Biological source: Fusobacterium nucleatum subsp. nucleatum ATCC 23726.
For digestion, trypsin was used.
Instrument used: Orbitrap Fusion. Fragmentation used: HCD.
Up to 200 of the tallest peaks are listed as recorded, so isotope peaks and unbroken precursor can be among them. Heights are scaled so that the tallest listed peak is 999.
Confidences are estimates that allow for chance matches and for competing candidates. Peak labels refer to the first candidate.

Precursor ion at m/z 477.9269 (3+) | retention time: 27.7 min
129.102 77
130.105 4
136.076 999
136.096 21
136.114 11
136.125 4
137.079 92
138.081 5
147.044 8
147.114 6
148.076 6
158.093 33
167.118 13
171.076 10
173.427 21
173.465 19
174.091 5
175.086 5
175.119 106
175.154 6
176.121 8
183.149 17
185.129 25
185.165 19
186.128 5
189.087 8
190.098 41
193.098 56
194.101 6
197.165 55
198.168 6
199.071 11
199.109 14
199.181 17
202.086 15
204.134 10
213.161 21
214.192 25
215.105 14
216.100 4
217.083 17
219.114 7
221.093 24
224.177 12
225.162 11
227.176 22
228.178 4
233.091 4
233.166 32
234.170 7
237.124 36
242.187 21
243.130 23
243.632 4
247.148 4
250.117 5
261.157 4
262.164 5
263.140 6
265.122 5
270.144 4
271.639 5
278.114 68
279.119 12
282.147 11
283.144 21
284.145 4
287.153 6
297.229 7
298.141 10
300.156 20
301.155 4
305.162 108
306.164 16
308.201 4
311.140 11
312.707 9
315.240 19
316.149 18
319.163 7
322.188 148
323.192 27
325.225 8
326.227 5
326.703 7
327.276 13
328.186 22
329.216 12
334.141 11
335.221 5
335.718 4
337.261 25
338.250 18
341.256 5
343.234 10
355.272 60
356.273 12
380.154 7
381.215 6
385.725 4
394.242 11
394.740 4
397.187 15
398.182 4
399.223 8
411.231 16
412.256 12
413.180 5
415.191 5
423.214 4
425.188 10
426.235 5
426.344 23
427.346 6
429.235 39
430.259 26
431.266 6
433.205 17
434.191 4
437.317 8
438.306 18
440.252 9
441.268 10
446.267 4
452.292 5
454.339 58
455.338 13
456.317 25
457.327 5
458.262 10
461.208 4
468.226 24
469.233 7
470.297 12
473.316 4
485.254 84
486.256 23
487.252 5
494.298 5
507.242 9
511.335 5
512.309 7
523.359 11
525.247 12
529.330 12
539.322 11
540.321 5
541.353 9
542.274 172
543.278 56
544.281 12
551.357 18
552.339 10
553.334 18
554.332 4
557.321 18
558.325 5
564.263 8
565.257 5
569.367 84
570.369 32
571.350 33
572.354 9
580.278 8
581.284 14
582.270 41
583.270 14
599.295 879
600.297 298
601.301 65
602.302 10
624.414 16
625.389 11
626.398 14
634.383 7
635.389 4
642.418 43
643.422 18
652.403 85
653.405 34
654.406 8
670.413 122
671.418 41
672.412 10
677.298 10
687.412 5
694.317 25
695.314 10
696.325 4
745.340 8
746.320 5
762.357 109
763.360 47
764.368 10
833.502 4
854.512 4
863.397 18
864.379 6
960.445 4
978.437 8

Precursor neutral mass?
Mass (neutral) 1430.759 Da, computed as (m/z − 1.00728) × 3.

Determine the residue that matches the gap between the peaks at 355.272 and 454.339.
Gap: 99.067 | Match: valine (V) | Residue mass: 99.068

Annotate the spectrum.
175.119 → y1 +R
322.188 → y2 +F
485.254 → y3 +Y
243.130 → y3++
542.274 → y4 +G
271.639 → y4++
599.295 → y5 +G
762.357 → y6 +Y
978.437 → y8 +DT
242.187 → b2 +KI
355.272 → b3 +I
454.339 → b4 +V
569.367 → b5 +D
670.413 → b6 +T
158.093 → y1-NH3
305.162 → y2-NH3
468.226 → y3-NH3
525.247 → y4-NH3
582.270 → y5-NH3
224.177 → b2-H2O
225.162 → b2-NH3
337.261 → b3-H2O
437.317 → b4-NH3
551.357 → b5-H2O
552.339 → b5-NH3
652.403 → b6-H2O
326.703 → b6-H2O++
214.192 → a2
327.276 → a3
426.344 → a4
642.418 → a6
185.165 → int(IV-CO)
189.087 → int(DT-CO)
193.098 → int(YG-CO)
199.071 → int(DT-H2O)
199.181 → int(II-CO)
213.161 → int(IV)
215.105 → int(VD)
217.083 → int(DT)
221.093 → int(YG)
227.176 → int(II)
278.114 → int(YGG)
283.144 → int(YF-CO)
298.141 → int(VDT-H2O)
311.140 → int(YF)
316.149 → int(VDT)
328.186 → int(IVD)
429.235 → int(IVDT)
136.076 → Y immonium
176.121 → y1 M+1
194.101 → int(YG-CO) M+1
228.178 → int(II) M+1
243.632 → y3++ M+1
279.119 → int(YGG) M+1
284.145 → int(YF-CO) M+1
306.164 → y2-NH3 M+1
323.192 → y2 M+1
356.273 → b3 M+1
427.346 → a4 M+1
469.233 → y3-NH3 M+1
486.256 → y3 M+1
543.278 → y4 M+1
544.281 → y4 M+2
570.369 → b5 M+1
583.270 → y5-NH3 M+1
600.297 → y5 M+1
601.301 → y5 M+2
602.302 → y5 M+3
643.422 → a6 M+1
653.405 → b6-H2O M+1
654.406 → b6-H2O M+2
671.418 → b6 M+1
763.360 → y6 M+1
764.368 → y6 M+2

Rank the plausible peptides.
KIIVDTYGGYFR (99%)